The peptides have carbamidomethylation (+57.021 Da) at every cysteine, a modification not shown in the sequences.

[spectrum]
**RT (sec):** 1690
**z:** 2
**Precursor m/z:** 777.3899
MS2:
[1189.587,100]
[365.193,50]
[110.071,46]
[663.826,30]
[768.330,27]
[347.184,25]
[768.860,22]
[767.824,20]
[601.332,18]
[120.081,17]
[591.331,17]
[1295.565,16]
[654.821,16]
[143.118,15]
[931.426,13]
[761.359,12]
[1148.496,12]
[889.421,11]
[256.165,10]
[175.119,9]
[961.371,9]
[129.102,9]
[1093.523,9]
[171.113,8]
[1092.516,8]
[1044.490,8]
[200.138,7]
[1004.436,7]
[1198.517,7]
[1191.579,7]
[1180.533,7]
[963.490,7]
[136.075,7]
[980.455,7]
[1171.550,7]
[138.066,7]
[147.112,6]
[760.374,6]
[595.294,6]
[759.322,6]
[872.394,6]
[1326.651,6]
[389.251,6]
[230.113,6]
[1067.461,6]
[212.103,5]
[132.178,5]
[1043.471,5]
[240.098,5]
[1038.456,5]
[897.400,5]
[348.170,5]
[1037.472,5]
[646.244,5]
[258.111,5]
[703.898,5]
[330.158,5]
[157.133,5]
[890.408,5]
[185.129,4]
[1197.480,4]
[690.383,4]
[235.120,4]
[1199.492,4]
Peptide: NLHPESWTQSNIK
Confidence: confident, 99%
Chemical formula: C68H104N20O22; Precursor error: +1.2 ppm; Bond coverage: 8 of 12; From protein: Probable leucine--tRNA ligase, mitochondrial (Lars2, Q8VDC0); Protein's organism: Mus musculus; Precursor neutral mass: 1552.765 Da; Order not fixed by the main ion series: N1-L2, S6-W7, T8-Q9, N11-I12
Peak annotations: Imm-H = 110.071, y1-H2O = 129.102, y1 = 147.112, a2 = 200.138, internal TQ-H2O = 212.103, internal TQ = 230.113, internal HP = 235.120, b3-H2O = 347.184, b3-NH3 = 348.170, b3 = 365.193, y10^2 = 595.294, y11-H2O^2 = 654.821, y11^2 = 663.826, y6 = 690.383, y8 = 963.490, y9 = 1092.516, b9 = 1093.523, b10 = 1180.533, y10 = 1189.587, y11 = 1326.651

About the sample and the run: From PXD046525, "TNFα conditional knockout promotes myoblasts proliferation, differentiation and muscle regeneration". Taxonomy: Mus musculus. Sample conditions: material: primary myoblasts; genotype: floxed control (Tnf flox); time: 2 days differentiation; extract: cytoplasmic protein fraction. The sample was digested using trypsin. MS instrument: Orbitrap Exploris 480 | fragmentation: HCD.